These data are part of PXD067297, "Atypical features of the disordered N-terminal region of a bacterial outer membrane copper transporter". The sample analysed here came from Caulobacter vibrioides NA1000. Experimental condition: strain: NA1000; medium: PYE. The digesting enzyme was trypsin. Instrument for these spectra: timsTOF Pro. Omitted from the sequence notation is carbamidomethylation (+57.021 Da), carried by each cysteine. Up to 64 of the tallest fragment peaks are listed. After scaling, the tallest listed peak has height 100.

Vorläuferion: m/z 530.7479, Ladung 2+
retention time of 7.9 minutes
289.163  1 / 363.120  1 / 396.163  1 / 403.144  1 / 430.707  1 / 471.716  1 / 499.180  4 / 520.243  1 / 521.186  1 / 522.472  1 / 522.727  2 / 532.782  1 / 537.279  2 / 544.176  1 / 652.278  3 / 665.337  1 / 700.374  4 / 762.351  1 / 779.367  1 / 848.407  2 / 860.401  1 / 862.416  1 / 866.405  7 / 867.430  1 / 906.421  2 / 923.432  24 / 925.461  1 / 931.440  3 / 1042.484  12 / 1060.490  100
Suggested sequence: HGSNQQFSR [99%]
Modifications: none
Elemental formula: C43H65N17O15
Calculated monoisotopic mass: 1059.4846 Da
Matched intensity: 77%
Protein: YjgP/YjgQ family membrane permease (CCNA_01762, A0A0H3C867)
Location: 207-215
Species: Caulobacter vibrioides
Observed mass: 1059.481 Da
Stretches of unproven order: S3-N4, F7-R9
Peak identities:
289.163  1 none / 363.120  1 none / 396.163  1 b(4) / 403.144  1 none / 430.707  1 none / 471.716  1 none / 499.180  4 none / 520.243  1 none / 521.186  1 none / 522.472  1 none / 522.727  2 none / 532.782  1 none / 537.279  2 y(4) / 544.176  1 none / 652.278  3 b(6) / 665.337  1 y(5) / 700.374  4 none / 762.351  1 y(6)-17 / 779.367  1 none / 848.407  2 y(7)-18 / 860.401  1 none / 862.416  1 none / 866.405  7 y(7) / 867.430  1 none / 906.421  2 none / 923.432  24 y(8) / 925.461  1 none / 931.440  3 none / 1042.484  12 none / 1060.490  100 parent